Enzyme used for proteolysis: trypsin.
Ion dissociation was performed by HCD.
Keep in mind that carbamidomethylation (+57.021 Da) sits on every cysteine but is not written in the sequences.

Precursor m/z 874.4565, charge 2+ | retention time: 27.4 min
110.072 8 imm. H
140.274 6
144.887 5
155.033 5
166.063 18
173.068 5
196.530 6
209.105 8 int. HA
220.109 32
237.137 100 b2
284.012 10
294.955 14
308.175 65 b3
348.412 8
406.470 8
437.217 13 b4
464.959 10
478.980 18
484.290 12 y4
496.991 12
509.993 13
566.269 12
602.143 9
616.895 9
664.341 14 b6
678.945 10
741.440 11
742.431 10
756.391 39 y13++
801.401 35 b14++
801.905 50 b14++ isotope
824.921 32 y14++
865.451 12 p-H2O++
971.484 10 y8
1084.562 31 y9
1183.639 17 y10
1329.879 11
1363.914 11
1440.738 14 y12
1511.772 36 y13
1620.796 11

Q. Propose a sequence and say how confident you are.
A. VHAEQVLN(deam)DKESHIK [99%]

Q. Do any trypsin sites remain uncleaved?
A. Yes: after K10 (1 in all).

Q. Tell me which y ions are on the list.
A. y4, y8, y9, y10, y12, y13 and y14.

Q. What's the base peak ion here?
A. mz=237.137; ion=b2; description=the first 2 residues (VH), charge 1+